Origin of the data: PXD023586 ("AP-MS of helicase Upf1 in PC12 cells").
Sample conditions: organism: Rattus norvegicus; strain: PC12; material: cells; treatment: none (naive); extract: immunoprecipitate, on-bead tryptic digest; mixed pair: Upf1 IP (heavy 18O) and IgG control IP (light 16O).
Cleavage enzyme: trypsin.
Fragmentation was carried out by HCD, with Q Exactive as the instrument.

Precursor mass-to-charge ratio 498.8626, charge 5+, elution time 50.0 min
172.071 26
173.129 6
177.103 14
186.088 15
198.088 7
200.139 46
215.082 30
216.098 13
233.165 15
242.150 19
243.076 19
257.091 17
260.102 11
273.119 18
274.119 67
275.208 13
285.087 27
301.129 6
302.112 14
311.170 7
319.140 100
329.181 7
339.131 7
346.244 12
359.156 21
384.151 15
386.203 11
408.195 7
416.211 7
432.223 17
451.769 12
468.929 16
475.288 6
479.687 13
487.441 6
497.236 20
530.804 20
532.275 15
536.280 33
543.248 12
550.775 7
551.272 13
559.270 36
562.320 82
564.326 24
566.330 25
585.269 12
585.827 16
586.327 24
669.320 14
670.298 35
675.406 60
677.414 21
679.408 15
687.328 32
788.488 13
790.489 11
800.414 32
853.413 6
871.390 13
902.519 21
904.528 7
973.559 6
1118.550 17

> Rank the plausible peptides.
NGFIQSLKDDPSQSANLLSEAKK - 0.99

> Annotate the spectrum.
172.071 b2+ | 273.119 int SAN | 275.208 y2+ | 301.129 b3-H2O+ | 302.112 b3-NH3+ | 311.170 int IQS-H2O | 319.140 b3+ | 329.181 int IQS | 346.244 y3+ | 359.156 int KDD | 386.203 int SANL | 416.211 int SEAK | 432.223 b4+ | 451.769 y8++ | 475.288 y4+ | 530.804 y10++ | 550.775 b10-H2O++ | 562.320 y5+ | 585.827 y11-H2O++ | 675.406 y6+ | 788.488 y7+ | 973.559 y9+ | 1118.550 b10+